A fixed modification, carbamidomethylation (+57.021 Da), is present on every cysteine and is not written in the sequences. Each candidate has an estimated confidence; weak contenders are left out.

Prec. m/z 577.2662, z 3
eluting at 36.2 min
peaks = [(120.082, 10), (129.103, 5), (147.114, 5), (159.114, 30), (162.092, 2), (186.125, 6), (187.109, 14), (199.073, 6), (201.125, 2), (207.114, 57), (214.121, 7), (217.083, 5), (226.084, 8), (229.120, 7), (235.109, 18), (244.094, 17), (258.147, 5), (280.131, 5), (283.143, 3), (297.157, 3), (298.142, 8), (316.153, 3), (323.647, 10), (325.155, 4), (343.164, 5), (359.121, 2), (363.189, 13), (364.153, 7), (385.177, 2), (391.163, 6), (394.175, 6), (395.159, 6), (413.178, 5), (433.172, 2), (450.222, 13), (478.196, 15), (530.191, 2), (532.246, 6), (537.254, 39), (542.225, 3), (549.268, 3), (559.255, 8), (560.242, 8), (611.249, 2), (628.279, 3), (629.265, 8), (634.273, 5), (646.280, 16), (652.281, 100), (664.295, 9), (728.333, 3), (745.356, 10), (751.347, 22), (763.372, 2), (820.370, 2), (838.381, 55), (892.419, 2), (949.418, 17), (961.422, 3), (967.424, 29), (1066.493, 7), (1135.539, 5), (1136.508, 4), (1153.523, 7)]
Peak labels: 147.114 y1, 363.189 y3, 450.222 y4, 537.254 y5, 652.281 y6, 751.347 y7, 838.381 y8, 967.424 y9, 1066.493 y10, 1153.523 y11, 235.109 b2, 364.153 b3, 478.196 b4, 664.295 b6, 763.372 b7, 892.419 b8, 129.103 y1-18, 258.147 y2-18, 634.273 y6-18, 820.370 y8-18, 949.418 y9-18, 1136.508 y11-17, 559.255 b5-18, 560.242 b5-17, 646.280 b6-18, 745.356 b7-18, 961.422 b9-18, 207.114 a2, 159.114 internal VS-28, 186.125 internal NV-28, 187.109 internal VS, 199.073 internal ES-18, 201.125 internal VE-28, 214.121 internal NV, 217.083 internal ES, 226.084 internal EN-18, 229.120 internal VE, 244.094 internal EN, 298.142 internal SVE-18, 316.153 internal SVE, 325.155 internal ENV-18, 343.164 internal ENV, 391.163 internal FEN, 120.082 immonium F
What it could be:
1. SFENVSVESVDSSSEK [99%]
Elemental formula: C71H112N18O32; Calculated mass: 1728.7690 Da; Intensity explained: 88%; Bond coverage: 13 of 15; Measured neutral mass: 1728.777 Da; Order taken from the database: S1-F2, S14-E15

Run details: Biological source: Homo sapiens. Proteolysis: trypsin. MS2 fragmentation method: HCD.